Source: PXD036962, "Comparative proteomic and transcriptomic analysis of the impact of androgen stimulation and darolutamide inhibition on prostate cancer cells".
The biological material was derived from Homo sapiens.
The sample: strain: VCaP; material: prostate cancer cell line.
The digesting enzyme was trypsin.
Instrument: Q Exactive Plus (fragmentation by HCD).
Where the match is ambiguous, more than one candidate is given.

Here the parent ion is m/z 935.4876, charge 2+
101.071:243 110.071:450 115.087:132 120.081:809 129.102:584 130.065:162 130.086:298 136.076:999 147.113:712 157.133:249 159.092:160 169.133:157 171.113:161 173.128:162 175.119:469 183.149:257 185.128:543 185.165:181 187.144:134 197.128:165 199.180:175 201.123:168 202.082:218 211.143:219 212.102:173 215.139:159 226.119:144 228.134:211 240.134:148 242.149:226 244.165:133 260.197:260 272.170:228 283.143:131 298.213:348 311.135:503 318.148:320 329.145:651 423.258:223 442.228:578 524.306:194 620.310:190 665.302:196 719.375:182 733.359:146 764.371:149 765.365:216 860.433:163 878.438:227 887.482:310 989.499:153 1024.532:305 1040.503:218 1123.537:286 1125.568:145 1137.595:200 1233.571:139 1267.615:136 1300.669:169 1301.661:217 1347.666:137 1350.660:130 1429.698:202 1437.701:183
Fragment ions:
147.113  y(1)+
260.197  y(2)+
423.258  y(3)+
524.306  y(4)+
887.482  y(7)+
1024.532  y(8)+
1300.669  y(10)+
329.145  b(3)+
442.228  b(4)+
733.359  b(6)+
1233.571  b(10)+
129.102  y(1)-H2O+
130.086  y(1)-NH3+
311.135  b(3)-H2O+
1429.698  b(12)-H2O+
101.071  immonium Q
110.071  immonium H
136.076  immonium Y
ID: (fo)-VSNLQYLHSYLTYIK
Confidence: 90%
Next best: nothing close
Modified residues: formylation on the N-terminus
Precursor error: -3.5 ppm
Matched intensity: 41%
Measured neutral mass: 1868.961 Da